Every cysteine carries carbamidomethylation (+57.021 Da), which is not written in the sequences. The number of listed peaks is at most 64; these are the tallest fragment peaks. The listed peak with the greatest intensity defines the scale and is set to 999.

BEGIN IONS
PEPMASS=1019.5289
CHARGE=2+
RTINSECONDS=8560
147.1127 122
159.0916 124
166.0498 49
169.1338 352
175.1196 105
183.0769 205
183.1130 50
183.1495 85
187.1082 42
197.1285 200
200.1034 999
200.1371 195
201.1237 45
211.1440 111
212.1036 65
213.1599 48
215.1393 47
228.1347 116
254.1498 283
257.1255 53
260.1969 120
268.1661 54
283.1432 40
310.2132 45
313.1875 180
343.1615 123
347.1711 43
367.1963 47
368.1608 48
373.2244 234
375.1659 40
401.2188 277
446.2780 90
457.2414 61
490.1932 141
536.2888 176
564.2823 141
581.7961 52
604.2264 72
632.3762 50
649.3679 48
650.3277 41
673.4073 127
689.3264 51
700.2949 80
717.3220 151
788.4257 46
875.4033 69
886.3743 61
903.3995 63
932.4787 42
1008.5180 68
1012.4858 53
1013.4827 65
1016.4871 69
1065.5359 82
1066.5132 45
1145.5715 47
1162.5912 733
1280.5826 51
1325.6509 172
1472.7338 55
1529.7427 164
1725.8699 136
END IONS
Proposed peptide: AQLPVGFYPGGYDNLWLK
Conf.: 0.99
Mods: none | Formula: C99H140N22O25 | Precursor mass error: +3.6 ppm | Bond coverage: 13 of 17 | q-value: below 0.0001 | From protein: Uncharacterized protein F52C9.3 (F52C9.3, Q10123) | Protein positions: 151-168 | Organism: Caenorhabditis elegans | Observed mass: 2037.043 Da | Order taken from the database: A1-Q2, P4-V5, G11-Y12, N14-L15
Explained peaks: y(1) 147.1127; W immonium 159.0916; internal-PV-CO 169.1338; b(2)-NH3 183.0769; internal-LP-CO 183.1495; internal-PV 197.1285; b(2) 200.1034; internal-LP 211.1440; internal-PGG 212.1036; internal-NL 228.1347; internal-PVG 254.1498; y(2) 260.1969; internal-LPV 310.2132; b(3) 313.1875; internal-DNL 343.1615; internal-GFY 368.1608; internal-YPGG 375.1659; internal-PVGF 401.2188; y(3) 446.2780; internal-PGGYD 490.1932; internal-PVGFY 564.2823; y(10)²⁺ 581.7961; y(5) 673.4073; y(6) 788.4257; y(8) 1008.5180; y(9) 1065.5359; y(10)-NH3 1145.5715; y(10) 1162.5912; y(11) 1325.6509; y(12) 1472.7338; y(13) 1529.7427; y(15) 1725.8699

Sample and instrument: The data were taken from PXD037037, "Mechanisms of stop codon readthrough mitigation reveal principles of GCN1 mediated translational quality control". Species in the dataset: Caenorhabditis elegans and Homo sapiens. Peptides were generated by digestion with trypsin. MS2 spectra: HCD, acquired on Q Exactive HF.